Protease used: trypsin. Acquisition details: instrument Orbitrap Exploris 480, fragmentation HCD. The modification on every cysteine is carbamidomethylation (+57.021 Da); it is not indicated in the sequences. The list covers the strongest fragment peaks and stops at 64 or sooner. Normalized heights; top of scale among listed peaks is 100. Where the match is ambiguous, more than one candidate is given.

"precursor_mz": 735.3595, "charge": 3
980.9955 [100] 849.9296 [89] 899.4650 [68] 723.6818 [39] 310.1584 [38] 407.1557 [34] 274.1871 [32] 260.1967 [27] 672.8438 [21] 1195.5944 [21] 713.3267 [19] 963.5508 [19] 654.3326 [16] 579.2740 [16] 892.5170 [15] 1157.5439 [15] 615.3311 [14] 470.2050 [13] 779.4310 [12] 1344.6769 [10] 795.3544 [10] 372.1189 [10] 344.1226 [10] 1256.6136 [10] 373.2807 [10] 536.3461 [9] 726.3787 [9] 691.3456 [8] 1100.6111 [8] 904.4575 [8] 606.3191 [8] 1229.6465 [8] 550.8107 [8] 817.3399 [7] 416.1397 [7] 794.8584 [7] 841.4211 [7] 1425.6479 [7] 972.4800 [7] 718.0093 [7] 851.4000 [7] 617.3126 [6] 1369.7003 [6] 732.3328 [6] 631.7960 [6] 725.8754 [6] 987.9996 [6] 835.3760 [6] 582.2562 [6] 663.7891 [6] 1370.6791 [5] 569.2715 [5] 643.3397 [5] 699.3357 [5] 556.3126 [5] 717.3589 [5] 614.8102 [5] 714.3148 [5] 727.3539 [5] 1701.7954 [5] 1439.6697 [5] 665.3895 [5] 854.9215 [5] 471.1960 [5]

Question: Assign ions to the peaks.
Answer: y2 (260.1967); y3 (373.2807); y4 (536.3461); y5 (665.3895); y6 (779.4310); y7 (892.5170); y8 (963.5508); y9 (1100.6111); y9++ (550.8107); y10 (1229.6465); y10++ (615.3311); y11 (1344.6769); y11++ (672.8438); y12++ (849.9296); y13++ (899.4650); y14++ (980.9955); y14+++ (654.3326); b3 (407.1557); b10 (1425.6479); b10++ (713.3267); y10-H2O++ (606.3191); y12-NH3++ (841.4211); y14-NH3++ (972.4800); int. K[Biotin]D (470.2050); int. VK[Biotin]D (569.2715); int. YVK[Biotin] (617.3126)

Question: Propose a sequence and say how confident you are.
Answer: {"DQYVK[Biotin]DEHALNEYLLK": "90%"}